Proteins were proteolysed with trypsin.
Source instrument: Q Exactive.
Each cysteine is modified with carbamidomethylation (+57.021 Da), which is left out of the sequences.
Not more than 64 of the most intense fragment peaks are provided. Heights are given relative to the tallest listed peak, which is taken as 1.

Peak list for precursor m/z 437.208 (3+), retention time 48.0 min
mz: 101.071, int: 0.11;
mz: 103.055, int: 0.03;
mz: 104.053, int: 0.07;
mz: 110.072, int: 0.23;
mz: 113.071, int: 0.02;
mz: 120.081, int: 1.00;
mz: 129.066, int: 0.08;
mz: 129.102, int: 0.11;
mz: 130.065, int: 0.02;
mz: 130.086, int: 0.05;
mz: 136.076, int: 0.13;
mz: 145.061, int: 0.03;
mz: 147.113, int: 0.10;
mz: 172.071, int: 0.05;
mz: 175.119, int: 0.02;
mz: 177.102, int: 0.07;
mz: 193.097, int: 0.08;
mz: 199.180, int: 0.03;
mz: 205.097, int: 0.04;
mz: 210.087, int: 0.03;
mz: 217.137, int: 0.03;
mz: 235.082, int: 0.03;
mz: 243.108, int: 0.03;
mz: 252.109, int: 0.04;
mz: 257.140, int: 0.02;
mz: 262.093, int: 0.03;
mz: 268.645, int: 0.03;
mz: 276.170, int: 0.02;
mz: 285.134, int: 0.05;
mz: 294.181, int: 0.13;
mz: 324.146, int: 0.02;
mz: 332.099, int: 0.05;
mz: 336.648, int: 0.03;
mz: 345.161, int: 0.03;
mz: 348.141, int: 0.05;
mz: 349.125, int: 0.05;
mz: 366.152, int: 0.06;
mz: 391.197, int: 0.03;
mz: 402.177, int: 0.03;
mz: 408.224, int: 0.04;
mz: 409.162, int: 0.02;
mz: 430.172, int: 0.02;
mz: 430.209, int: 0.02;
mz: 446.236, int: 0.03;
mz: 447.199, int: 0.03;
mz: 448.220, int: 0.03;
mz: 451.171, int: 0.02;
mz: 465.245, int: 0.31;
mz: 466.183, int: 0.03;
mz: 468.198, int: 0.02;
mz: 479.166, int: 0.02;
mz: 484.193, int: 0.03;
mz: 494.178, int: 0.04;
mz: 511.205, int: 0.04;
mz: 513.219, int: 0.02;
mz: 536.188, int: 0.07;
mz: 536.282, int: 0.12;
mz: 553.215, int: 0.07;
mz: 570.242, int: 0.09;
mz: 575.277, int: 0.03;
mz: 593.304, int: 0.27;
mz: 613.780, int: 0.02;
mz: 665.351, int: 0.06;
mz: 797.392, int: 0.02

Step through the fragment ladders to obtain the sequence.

Charge 3+ and m/z 437.208 put the neutral mass of the precursor at 1308.602 Da.

y series, C-terminal end first, starting from the mass of water plus a proton (19.018):
y1 147.113: +128.095 = K
y2 294.181: +147.068 = F
y3 408.224: +114.043 = N
y4 465.245: +57.021 = G
y5 536.282: +71.037 = A
y6 593.304: +57.022 = G
y8 797.392: +204.088 = a mass that would fit F + G
Gap between the last y ion and the whole peptide (MH+): 512.22 = an unassigned stretch

The b series is read from the N-terminus and starts from a proton (1.007):
b ion 366.152: +365.145 = an unassigned stretch
b ion 513.219: +147.067 = F
b ion 570.242: +57.023 = G

Across the two ladders, b 570.242 to the complement of y 593.304: 147.07 = F

These steps get as far as [365.145]FGFGAGNFK, leaving the gaps open.

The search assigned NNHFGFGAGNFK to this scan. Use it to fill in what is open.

365.145 Da is NNH, whose residues add up to 365.145.
Its calculated mass is 1308.600 Da, and the precursor gives 1308.602.

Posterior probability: 0.98
What each peak is:
101.071,internal GA-28
110.072,imm. H
120.081,imm. F
129.066,internal GA
129.102,y1-18
130.086,y1-17
147.113,y1
172.071,internal GN
177.102,internal FG-28
205.097,internal FG
243.108,internal AGN
252.109,internal NH
257.140,internal HF-28
268.645,y5^2
276.170,y2-18
285.134,internal HF
294.181,y2
348.141,b3-18
349.125,b3-17
366.152,b3
391.197,y3-17
408.224,y3
448.220,y4-17
465.245,y4
513.219,b4
536.282,y5
553.215,b5-17
570.242,b5
593.304,y6
797.392,y8